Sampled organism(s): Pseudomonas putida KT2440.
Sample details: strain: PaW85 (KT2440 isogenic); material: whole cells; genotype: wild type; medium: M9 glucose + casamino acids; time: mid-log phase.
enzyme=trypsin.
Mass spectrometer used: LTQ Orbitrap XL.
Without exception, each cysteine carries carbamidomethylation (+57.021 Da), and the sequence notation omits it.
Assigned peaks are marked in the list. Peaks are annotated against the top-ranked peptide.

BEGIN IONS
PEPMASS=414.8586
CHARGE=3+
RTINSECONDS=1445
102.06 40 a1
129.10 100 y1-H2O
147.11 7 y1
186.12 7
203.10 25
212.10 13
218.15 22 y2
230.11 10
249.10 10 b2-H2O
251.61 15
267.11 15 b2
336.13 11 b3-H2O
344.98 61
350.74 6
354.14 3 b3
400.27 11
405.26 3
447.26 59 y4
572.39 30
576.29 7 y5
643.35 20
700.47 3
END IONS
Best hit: EHSPDTETQAK (confidence 99%)
Chemical formula: C50H79N15O22 | Monoisotopic mass: 1241.5524 Da | Share of listed intensity explained: 57% | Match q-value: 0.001 | Protein's organism: Pseudomonas putida | Stretches of unproven order: E1-H2, P4-T6, T8-Q9